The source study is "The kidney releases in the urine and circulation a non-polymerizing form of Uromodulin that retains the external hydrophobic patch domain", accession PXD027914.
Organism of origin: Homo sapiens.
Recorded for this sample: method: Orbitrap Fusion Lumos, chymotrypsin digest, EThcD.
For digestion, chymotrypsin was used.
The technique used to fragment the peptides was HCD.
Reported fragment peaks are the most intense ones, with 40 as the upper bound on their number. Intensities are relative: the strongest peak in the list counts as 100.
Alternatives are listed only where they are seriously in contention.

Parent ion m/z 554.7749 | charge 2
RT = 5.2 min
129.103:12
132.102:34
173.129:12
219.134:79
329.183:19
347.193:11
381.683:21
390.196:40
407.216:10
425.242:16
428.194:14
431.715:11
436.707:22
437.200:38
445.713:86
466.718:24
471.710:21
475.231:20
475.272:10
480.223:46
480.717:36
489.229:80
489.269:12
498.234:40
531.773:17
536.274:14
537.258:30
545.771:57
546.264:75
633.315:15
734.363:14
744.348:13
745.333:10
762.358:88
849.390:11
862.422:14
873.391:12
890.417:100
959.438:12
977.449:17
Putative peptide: KRTC(+57.02)SEQSL (99%)
PTMs: carbamidomethylation on C4
Molecular formula: C43H77N15O17S
Monoisotopic mass: 1107.5343 Da
Precursor mass error: +0.9 ppm
Explained intensity: 74%
Protein match: Isoform 2 of Mannan-binding lectin serine protease 2 (MASP2, O00187-2)
Neutral mass: 1107.535 Da
Cleavage: one end was not made by the enzyme
Peak identities: 890.417 is b_7 | 762.358 is b_6 | 445.713 is b_7(2+) | 489.229 is b_8(2+) | 219.134 is y_2 | 546.264 is precursor-NH3(2+) | 545.771 is precursor-H2O(2+) | 480.223 is b_8-H2O(2+) | 437.200 is b_7-NH3(2+) | 480.717 is b_8-NH3(2+) | 132.102 is y_1 | 436.707 is b_7-H2O(2+) | 381.683 is b_6(2+) | 329.183 is y_3-H2O | 977.449 is b_8 | 633.315 is b_5 | 862.422 is a_7 | 734.363 is a_6 | 744.348 is b_6-H2O | 873.391 is b_7-NH3 | 959.438 is b_8-H2O | 347.193 is y_3 | 745.333 is b_6-NH3